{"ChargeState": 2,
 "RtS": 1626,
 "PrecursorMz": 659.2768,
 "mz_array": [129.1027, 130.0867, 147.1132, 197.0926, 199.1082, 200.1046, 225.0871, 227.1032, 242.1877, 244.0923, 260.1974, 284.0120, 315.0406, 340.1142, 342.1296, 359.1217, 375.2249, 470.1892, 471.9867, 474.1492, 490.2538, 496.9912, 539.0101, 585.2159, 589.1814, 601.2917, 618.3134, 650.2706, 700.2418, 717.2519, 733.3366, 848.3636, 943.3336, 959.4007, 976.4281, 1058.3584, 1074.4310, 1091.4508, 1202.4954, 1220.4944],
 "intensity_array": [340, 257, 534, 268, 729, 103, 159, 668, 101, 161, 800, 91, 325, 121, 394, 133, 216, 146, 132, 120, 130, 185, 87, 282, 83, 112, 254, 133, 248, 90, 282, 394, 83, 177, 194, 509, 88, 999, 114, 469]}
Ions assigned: y1-18 129.10, y1-17 130.09, y1 147.11, a2 199.11, b2 227.10, y2-18 242.19, internal DQ 244.09, y2 260.20, b3 342.13, internal DQD 359.12, y3 375.22, b4 470.19, internal DQDD 474.15, y4 490.25, b5 585.22, y5 618.31, precursor-18(2+) 650.27, b6 700.24, y6 733.34, y7 848.36, b8 943.33, y8-17 959.40, y8 976.43, b9 1058.36, y9-17 1074.43, y9 1091.45, y10 1220.49
Sequences that fit:
#1 PEDQDDQDDIK - very high
Explained intensity: 83%
Cleavages seen: 10 of 10
Source protein: Telomerase-binding protein EST1A (SMG6, Q86US8)
Neutral mass: 1316.539 Da

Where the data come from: Derived from Homo sapiens. Tandem mass spectra were obtained by HCD.